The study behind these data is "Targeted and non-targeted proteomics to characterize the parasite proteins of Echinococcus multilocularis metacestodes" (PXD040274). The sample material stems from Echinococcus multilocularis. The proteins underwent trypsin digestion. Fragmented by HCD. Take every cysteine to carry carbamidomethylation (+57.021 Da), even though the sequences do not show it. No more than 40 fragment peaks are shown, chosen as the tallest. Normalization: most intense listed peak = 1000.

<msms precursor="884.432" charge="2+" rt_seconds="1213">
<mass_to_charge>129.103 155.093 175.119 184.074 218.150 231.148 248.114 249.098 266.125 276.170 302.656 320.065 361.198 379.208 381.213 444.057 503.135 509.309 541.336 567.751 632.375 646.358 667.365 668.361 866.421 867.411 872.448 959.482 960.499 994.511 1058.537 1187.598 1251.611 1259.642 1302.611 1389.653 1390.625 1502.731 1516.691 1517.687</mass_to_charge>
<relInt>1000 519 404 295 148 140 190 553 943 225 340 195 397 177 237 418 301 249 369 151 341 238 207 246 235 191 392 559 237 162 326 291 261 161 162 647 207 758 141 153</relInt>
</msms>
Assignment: HQLSDEVSPETTAPTR (prob. 0.99)
Mods: none; Monoisotopic mass: 1766.8435 Da; Matched intensity: 48%; Cleavages seen: 10 of 15; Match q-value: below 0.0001; Protein match: Coiled coil helix coiled coil helix (EmuJ_000750300, A0A068YCN1); Taxon: Echinococcus multilocularis; Neutral mass: 1766.849 Da; Order taken from the database: H1-Q2, P9-E10, T11-P14
Assigned peaks: 175.119 y1, 248.114 b2-H2O, 249.098 b2-NH3, 266.125 b2, 276.170 y2, 361.198 b3-H2O, 379.208 b3, 646.358 y6, 872.448 y8, 959.482 y9, 1058.537 y10, 1187.598 y11, 1302.611 y12, 1389.653 y13, 1502.731 y14